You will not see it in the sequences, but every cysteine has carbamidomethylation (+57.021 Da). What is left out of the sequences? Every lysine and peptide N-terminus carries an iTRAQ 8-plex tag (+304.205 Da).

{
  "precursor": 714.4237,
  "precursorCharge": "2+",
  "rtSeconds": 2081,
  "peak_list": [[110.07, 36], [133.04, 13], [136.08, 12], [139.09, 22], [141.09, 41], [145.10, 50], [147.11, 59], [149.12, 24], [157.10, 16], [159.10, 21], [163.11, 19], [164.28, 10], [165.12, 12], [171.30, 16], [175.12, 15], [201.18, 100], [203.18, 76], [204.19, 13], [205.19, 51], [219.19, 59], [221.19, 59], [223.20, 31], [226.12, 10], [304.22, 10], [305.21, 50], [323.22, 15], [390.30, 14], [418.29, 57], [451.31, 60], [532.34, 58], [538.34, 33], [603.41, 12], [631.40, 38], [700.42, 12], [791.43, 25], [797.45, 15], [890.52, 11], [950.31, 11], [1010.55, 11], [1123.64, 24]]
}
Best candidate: LNVCVSK
Confidence: almost certain, 99%
Competing matches: none found
Modifications: only the fixed ones
Formula: C48[13C]14H110N16[15N]2O17S
Theoretical neutral mass: 1426.8427 Da
Order taken from the database: none
Fragment assignments: 133.04 (immonium C(cam)), 305.21 (whole tag), 390.30 (a1+), 418.29 (b1+), 451.31 (y1+), 532.34 (b2+), 538.34 (y2+), 603.41 (a3+), 631.40 (b3+), 791.43 (b4+), 797.45 (y4+), 890.52 (b5+), 1010.55 (y6+)

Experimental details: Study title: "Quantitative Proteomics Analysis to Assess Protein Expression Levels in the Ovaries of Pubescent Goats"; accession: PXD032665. The sample under study is from Capra hircus. Experimental condition: strain: Anhui white goat; material: ovary; itraq mix: prepubertal and pubertal ovaries. Digestion was done with trypsin. Instrument | Q Exactive HF.